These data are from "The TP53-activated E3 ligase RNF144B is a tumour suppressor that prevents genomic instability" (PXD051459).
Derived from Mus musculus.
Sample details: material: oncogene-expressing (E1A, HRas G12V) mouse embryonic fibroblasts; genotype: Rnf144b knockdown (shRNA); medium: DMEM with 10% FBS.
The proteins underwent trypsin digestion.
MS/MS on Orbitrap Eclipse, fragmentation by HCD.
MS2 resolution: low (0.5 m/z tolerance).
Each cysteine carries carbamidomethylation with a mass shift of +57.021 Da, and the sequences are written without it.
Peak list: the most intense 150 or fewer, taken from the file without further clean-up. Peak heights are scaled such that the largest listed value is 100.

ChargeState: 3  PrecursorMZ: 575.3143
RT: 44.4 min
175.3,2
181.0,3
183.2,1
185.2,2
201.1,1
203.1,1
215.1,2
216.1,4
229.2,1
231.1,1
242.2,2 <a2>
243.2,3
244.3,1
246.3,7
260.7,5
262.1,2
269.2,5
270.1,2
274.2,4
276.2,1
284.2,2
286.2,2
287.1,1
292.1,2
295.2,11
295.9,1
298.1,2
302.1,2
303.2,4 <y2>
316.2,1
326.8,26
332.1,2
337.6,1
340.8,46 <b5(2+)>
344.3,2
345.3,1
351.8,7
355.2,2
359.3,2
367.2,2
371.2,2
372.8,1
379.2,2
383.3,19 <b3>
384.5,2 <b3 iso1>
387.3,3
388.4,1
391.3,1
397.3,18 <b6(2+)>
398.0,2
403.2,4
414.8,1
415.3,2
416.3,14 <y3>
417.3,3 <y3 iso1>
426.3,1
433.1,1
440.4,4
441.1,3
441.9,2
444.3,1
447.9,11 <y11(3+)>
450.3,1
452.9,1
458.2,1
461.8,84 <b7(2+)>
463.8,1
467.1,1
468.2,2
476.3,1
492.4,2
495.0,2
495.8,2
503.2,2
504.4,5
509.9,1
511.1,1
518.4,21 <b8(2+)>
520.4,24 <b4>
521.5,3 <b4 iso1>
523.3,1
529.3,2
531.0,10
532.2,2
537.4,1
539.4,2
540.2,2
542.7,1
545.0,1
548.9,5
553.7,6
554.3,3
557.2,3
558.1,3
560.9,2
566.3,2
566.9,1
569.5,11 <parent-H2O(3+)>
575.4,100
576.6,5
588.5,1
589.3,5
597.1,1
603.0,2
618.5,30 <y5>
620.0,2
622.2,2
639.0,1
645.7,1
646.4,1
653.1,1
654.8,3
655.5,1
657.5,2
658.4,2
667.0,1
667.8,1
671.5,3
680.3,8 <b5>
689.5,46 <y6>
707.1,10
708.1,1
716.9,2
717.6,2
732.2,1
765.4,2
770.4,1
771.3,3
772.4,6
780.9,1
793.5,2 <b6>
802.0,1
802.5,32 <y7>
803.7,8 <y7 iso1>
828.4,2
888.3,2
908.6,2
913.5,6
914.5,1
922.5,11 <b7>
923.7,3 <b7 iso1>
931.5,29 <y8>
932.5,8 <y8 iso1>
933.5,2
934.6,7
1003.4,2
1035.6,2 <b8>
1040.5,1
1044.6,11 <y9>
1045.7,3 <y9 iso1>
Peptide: RILHCLELASDIQR
Estimated probability: 99%
Close rivals: n/a
Elemental formula: C73H126N24O22S; Calculated monoisotopic mass: 1722.9199 Da; Error: +0.7 ppm; Explained intensity: 52%; Protein: Biliverdin reductase A (Blvra, Q9CY64); Residues: 276-289